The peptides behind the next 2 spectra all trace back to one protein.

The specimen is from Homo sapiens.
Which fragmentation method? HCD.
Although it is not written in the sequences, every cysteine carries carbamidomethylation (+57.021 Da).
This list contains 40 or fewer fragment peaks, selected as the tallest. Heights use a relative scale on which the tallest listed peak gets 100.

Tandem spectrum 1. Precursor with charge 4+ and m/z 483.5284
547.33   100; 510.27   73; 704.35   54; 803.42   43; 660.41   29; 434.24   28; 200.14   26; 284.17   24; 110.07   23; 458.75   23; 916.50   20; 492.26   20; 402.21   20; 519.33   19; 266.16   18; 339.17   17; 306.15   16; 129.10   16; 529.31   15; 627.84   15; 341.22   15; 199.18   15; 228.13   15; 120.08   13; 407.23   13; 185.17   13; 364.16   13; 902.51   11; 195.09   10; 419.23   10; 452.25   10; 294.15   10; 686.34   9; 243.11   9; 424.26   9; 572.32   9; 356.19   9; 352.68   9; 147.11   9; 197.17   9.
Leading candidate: KSAFLLQNLLVGHPEHK [firm, 99%]
Matched peaks: 110.07 [imm(H)] | 120.08 [imm(F)] | 129.10 [y(1)-H2O] | 147.11 [y(1)] | 195.09 [int GH] | 200.14 [int NL-CO] | 228.13 [int NL] | 243.11 [int QN] | 266.16 [y(2)-H2O] | 284.17 [y(2)] | 306.15 [int SAF] | 341.22 [int NLL] | 352.68 [y(6) 2+] | 356.19 [int LQN] | 364.16 [int HPE] | 402.21 [y(7) 2+] | 419.23 [int SAFL] | 434.24 [b(4)] | 458.75 [y(8) 2+] | 492.26 [y(4)-H2O] | 510.27 [y(4)] | 519.33 [a(5)] | 529.31 [b(5)-H2O] | 547.33 [b(5)] | 572.32 [y(10) 2+] | 627.84 [y(11)-NH3 2+] | 660.41 [b(6)] | 686.34 [y(6)-H2O] | 704.35 [y(6)] | 803.42 [y(7)] | 902.51 [b(8)] | 916.50 [y(8)]

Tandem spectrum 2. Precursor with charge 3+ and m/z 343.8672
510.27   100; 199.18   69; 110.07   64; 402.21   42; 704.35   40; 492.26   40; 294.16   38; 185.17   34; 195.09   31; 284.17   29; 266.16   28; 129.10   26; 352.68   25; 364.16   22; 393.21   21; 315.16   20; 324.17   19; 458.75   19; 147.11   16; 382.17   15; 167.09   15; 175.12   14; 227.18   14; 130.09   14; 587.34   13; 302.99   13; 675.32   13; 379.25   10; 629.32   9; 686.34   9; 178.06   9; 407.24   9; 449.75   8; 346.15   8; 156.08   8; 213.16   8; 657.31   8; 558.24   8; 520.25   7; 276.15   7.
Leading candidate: LLVGHPEHK [firm, 99%]
Matched peaks: 110.07 [imm(H)] | 129.10 [y(1)-H2O] | 130.09 [y(1)-NH3] | 147.11 [y(1)] | 167.09 [int GH-CO] | 185.17 [int LV-CO] | 195.09 [int GH] | 199.18 [a(2)] | 213.16 [int LV] | 227.18 [b(2)] | 266.16 [y(2)-H2O] | 284.17 [y(2)] | 294.16 [int VGH] | 315.16 [y(5)-H2O 2+] | 324.17 [y(5) 2+] | 346.15 [int HPE-H2O] | 352.68 [y(6) 2+] | 364.16 [int HPE] | 393.21 [y(7)-H2O 2+] | 402.21 [y(7) 2+] | 407.24 [int LVGH] | 449.75 [y(8)-H2O 2+] | 458.75 [y(8) 2+] | 492.26 [y(4)-H2O] | 510.27 [y(4)] | 629.32 [y(5)-H2O] | 686.34 [y(6)-H2O] | 704.35 [y(6)]

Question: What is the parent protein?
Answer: Hsp70-binding protein 1 (HSPBP1, Q9NZL4).

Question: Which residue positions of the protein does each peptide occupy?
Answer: KSAFLLQNLLVGHPEHK (249-265), LLVGHPEHK (257-265).

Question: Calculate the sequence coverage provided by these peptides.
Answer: Together they cover 17 out of 359 residues (5%).